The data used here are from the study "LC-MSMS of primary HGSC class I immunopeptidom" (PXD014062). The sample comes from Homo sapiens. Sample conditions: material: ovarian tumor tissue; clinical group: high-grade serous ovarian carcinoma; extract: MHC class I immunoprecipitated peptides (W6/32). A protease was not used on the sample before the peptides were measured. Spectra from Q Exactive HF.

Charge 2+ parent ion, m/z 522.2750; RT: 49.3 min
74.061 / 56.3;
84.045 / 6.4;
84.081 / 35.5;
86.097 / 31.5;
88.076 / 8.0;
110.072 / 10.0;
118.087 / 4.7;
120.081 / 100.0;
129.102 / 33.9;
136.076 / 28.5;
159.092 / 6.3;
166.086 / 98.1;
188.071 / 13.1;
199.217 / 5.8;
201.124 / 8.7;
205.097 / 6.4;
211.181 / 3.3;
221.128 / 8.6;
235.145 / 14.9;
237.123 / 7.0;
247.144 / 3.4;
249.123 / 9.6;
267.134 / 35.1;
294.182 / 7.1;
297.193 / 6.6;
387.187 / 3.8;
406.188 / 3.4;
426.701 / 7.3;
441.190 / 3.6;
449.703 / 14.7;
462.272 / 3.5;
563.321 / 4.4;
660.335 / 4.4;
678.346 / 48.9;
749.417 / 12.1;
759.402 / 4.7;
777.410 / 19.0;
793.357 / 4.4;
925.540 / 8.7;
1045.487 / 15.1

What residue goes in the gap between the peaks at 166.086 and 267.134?
The gap amounts to 101.048; the matching residue is threonine (T) at residue mass 101.048.

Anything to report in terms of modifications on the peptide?
No, there is none to report.

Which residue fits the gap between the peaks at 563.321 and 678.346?
Gap 115.025: aspartate (D), residue mass 115.027.

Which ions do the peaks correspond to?
- y1 +F, 166.086
- y2 +T, 267.134
- b5, 563.321
- b6 +D, 678.346
- b7 +V, 777.410
- y2-H2O, 249.123
- b6-H2O, 660.335
- b7-H2O, 759.402
- a7, 749.417
- internal VT, 201.124
- internal GTLD, 387.187
- immonium T, 74.061
- immonium K-NH3, 84.081
- immonium L/I, 86.097
- immonium F, 120.081
- immonium Y, 136.076

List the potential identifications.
{"KYGTLDVTF": "98%"}